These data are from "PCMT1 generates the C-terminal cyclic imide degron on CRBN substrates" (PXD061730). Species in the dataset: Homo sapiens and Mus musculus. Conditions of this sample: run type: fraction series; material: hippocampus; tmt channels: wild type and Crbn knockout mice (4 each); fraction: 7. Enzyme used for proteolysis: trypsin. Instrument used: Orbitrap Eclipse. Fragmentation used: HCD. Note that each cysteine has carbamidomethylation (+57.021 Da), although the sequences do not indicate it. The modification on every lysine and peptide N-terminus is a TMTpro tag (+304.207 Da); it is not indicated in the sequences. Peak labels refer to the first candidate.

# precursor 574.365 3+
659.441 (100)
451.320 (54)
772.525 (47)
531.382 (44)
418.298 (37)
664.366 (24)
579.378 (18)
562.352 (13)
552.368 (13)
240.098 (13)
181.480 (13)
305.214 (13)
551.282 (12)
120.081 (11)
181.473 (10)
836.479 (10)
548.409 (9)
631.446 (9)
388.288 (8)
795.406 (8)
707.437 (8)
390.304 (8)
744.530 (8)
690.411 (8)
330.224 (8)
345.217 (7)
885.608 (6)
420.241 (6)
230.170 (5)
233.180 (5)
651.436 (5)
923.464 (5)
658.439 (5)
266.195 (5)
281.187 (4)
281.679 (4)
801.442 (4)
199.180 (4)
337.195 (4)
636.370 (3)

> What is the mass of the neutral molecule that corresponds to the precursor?
Mass (neutral) 1720.073 Da, computed as (m/z − 1.00728) × 3.

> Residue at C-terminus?
K, that is, lysine.

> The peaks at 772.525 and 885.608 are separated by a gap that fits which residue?
It works out to 113.083, which fits leucine or isoleucine (L/I) (residue mass 113.084).

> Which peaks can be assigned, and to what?
y1 (451.320) | y2 (579.378) | y3 (707.437) | y4 (836.479) | b1 (418.298) | b2 (531.382) | b3 (659.441) | b4 (772.525) | b5 (885.608) | y2-NH3 (562.352) | y2-NH3++ (281.679) | y3-NH3 (690.411) | a1 (390.304) | a3 (631.446) | a4 (744.530) | whole tag (305.214)

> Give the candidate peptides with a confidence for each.
LLQLIEQQK, 99%

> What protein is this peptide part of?
Spindle and centriole-associated protein 1 (SPICE1, Q8N0Z3, Homo sapiens), residues 745 to 753 (other genes whose proteins hold it: 1).